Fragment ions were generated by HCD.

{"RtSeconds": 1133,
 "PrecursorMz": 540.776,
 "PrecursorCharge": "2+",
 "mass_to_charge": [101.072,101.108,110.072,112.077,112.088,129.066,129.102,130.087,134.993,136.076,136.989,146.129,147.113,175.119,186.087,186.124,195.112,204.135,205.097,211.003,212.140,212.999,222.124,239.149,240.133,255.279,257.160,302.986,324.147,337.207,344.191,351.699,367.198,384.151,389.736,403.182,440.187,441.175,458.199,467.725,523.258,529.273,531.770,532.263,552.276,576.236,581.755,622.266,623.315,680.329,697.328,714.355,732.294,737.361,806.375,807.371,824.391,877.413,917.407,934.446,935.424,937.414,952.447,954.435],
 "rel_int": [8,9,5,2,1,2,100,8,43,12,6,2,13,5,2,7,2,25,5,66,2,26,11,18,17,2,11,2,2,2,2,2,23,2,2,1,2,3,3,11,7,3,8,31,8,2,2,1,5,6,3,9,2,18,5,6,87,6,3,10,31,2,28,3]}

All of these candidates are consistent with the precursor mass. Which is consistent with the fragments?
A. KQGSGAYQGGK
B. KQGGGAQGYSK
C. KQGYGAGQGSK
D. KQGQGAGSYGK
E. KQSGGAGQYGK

Option: E; peptide: KQSGGAGQYGK. b and y ions matched to peaks: 12 for A, 6 for B, 6 for C, 10 for D and 16 for E.

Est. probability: 0.99
Peaks accounted for: Q immonium 101.072, a1 101.108, int(GA) 129.066, y1-H2O 129.102, y1-NH3 130.087, Y immonium 136.076, y1 147.113, int(GQ) 186.087, y2-H2O 186.124, y2 204.135, b2-H2O 239.149, b2-NH3 240.133, b2 257.160, b3 344.191, y3 367.198, b10++ 467.725, b6 529.273, parent-H2O++ 531.770, parent-NH3++ 532.263, y5 552.276, y6 623.315, y7 680.329, b8-NH3 697.328, b8 714.355, y8 737.361, y9-H2O 806.375, y9-NH3 807.371, y9 824.391, b9 877.413, b10-NH3 917.407, b10 934.446, y10-NH3 935.424, y10 952.447